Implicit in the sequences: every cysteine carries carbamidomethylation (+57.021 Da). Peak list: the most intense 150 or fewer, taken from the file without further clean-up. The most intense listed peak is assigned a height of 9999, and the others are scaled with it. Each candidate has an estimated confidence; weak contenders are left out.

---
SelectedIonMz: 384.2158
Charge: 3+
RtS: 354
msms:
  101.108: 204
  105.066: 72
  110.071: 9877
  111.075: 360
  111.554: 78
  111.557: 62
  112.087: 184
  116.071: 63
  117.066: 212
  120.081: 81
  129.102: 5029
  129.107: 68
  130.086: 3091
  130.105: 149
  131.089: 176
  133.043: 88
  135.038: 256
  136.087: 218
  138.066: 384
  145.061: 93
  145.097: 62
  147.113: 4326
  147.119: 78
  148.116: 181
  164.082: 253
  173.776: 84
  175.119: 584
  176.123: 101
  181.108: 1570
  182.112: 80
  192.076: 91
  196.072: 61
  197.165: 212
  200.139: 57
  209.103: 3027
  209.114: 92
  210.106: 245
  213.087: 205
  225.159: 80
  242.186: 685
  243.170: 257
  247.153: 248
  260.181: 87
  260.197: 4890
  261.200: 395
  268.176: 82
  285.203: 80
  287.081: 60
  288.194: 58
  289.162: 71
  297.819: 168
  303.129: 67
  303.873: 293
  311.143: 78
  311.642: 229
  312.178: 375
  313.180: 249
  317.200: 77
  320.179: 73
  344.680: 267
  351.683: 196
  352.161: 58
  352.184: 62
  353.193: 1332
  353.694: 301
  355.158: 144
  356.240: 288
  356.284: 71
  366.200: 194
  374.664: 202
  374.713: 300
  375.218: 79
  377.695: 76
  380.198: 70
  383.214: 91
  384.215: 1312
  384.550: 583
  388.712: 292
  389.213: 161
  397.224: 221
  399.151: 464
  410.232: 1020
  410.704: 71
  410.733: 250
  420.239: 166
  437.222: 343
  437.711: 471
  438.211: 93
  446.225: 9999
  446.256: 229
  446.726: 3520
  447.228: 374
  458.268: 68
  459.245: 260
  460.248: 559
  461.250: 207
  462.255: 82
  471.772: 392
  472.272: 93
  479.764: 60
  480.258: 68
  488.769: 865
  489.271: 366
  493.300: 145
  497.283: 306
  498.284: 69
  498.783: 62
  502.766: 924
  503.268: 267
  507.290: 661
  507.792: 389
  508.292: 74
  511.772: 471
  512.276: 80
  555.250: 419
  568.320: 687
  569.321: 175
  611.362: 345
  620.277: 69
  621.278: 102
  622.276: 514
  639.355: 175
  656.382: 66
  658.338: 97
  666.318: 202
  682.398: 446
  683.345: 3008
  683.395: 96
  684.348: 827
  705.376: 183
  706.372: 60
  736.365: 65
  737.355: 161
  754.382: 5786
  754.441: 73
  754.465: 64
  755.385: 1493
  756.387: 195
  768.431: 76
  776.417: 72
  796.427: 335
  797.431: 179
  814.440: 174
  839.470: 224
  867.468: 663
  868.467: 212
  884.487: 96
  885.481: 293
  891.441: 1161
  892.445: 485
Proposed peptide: HAKRPDADLK
Estimated confidence: near certain, 99%
Modified residues: none; Elemental formula: C49H83N17O15; Mass error: +0.1 ppm; Intensity explained: 68%; Bond coverage: 8 of 9; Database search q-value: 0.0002; Protein match: Calnexin (CANX, P27824); Taxon: Homo sapiens; Measured neutral mass: 1149.626 Da; Order not shown by the fragments: P5-D6
Marked peaks: 446.225 [b(8)++]; 110.071 [imm(H)]; 129.102 [y(1)-H2O]; 260.197 [y(2)]; 147.113 [y(1)]; 446.726 [b(8)++ isotope]; 130.086 [y(1)-NH3]; 209.103 [b(2)]; 181.108 [a(2)]; 353.193 [b(6)++]; 384.215 [precursor+++]; 891.441 [b(8)]; 502.766 [b(9)++]; 242.186 [y(2)-H2O]; 507.290 [y(9)++]; 384.550 [precursor+++ isotope]; 892.445 [b(8) isotope]; 437.711 [b(8)-NH3++]; 399.151 [internal PDAD]; 261.200 [y(2) isotope]; 471.772 [y(8)++]; 507.792 [y(9)++ isotope]; 447.228 [b(8)++ 2nd isotope]; 111.075 [imm(H) isotope]; 437.222 [b(8)-H2O++]; 796.427 [y(7)-H2O]; 497.283 [internal KRPD]; 353.694 [b(6)++ isotope]; 388.712 [b(7)++]; 356.240 [internal AKR]; 503.268 [b(9)++ isotope]; 344.680 [b(6)-NH3++]; 243.170 [y(2)-NH3]; 247.153 [b(4)++]; 210.106 [b(2) isotope]; 446.256 [y(4)]; 213.087 [internal PD]; 101.108 [imm(K)]; 112.087 [imm(R-NH3)]; 705.376 [b(6)]; 148.116 [y(1) isotope]; 797.431 [y(7)-H2O isotope]; 131.089 [y(1)-NH3 isotope]; 814.440 [y(7)]; 389.213 [b(7)++ isotope]; 130.105 [y(1)-H2O isotope]; 493.300 [b(4)]; 658.338 [y(6)]; 472.272 [y(8)++ isotope]; 438.211 [b(8)-NH3++ isotope]; 285.203 [internal KR]; 182.112 [a(2) isotope]; 508.292 [y(9)++ 2nd isotope]; 776.417 [b(7)]; 380.198 [b(7)-NH3++]; 498.284 [internal KRPD isotope]; 200.139 [internal AK]

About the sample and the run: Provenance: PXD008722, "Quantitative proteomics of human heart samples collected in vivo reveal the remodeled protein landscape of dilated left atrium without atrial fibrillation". Species of origin: Homo sapiens. The sample: material: right atrium biopsy; clinical group: mitral valve regurgitation; fraction: 11. Peptides were produced with trypsin as the protease. Mass spectrometer: Q Exactive. Fragmentation method: HCD.